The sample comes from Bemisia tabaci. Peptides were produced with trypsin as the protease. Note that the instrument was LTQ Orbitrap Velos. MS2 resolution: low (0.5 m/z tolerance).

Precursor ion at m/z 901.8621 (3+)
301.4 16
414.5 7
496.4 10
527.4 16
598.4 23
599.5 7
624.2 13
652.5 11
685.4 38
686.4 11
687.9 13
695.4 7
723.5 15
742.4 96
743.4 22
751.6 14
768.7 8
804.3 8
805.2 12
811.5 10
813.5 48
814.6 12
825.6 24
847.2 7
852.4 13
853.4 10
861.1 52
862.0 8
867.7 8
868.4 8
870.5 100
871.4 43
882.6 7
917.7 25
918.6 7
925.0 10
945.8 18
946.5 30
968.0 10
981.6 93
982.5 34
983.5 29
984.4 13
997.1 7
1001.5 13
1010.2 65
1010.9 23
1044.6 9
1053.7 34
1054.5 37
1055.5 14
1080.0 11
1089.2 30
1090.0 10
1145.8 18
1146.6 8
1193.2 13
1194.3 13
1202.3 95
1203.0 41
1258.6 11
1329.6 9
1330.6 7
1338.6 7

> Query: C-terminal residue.
Lysine [K].

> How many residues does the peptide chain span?
The peptide is 27 residues long.

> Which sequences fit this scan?
VRPTALLPIWNIAGFALGAGSALLGPK
Conf.: 0.99
Also possible: nothing close

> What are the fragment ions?
m/z 527.4: y5
m/z 598.4: y6
m/z 599.5: y6 isotope
m/z 685.4: y7
m/z 686.4: y7 isotope
m/z 687.9: b12++
m/z 723.5: b13++ or a7
m/z 742.4: y8
m/z 743.4: y8 isotope
m/z 813.5: y9
m/z 814.6: y9 isotope
m/z 825.6: b15++
m/z 861.1: b16++
m/z 870.5: y10
m/z 871.4: y10 isotope
m/z 917.7: b17++
m/z 946.5: b18++
m/z 968.0: y20-H2O++
m/z 981.6: b19++
m/z 983.5: y11
m/z 984.4: y11 isotope
m/z 1010.2: b20++
m/z 1044.6: b21-H2O++
m/z 1053.7: b21++
m/z 1054.5: y12
m/z 1055.5: y12 isotope
m/z 1089.2: b22++
m/z 1145.8: b23++
m/z 1193.2: b24-H2O++
m/z 1202.3: b24++
m/z 1258.6: y14

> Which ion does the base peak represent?
At m/z 870.5: y10, corresponding to the last 10 residues (GAGSALLGPK), charge 1+.

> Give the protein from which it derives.
5-demethoxyubiquinone hydroxylase, mitochondrial (coq7, A0A9P0F6L3), residues 84 to 110.